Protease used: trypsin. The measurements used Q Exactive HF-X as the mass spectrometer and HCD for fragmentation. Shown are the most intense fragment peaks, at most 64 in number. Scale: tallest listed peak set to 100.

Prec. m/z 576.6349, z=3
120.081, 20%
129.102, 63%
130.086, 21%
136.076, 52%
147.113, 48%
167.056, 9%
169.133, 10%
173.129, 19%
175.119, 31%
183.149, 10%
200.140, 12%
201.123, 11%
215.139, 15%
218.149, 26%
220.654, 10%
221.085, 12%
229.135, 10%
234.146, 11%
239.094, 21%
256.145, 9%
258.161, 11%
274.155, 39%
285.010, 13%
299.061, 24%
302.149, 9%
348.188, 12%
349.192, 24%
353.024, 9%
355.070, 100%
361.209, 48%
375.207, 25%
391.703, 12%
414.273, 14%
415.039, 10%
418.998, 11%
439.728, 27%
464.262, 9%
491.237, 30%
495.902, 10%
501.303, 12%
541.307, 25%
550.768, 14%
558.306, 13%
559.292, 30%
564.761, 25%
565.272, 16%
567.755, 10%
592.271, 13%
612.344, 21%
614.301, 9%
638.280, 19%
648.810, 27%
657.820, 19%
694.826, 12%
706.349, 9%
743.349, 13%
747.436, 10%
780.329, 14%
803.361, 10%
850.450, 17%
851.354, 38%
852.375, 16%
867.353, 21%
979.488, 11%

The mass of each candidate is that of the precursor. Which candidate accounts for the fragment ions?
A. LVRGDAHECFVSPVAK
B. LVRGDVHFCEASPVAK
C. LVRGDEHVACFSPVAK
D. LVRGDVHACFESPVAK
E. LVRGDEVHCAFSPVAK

A, namely LVRGDAHECFVSPVAK. Matched ions (b and y): 16 for A, 8 for B, 8 for C, 8 for D and 8 for E.

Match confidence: high, 99%
Fragment ions: 120.081 is Imm-F, 129.102 is y1-H2O, 130.086 is y1-NH3, 147.113 is y1, 200.140 is y2-H2O, 201.123 is y2-NH3, 218.149 is y2, 375.207 is b7 2+, 414.273 is y4, 439.728 is b8 2+, 491.237 is b9 2+, 501.303 is y5, 541.307 is b5, 564.761 is b10 2+, 612.344 is b6, 614.301 is b11 2+, 648.810 is b12-H2O 2+, 657.820 is b12 2+, 706.349 is b13 2+, 747.436 is y7, 850.450 is y8, 979.488 is y9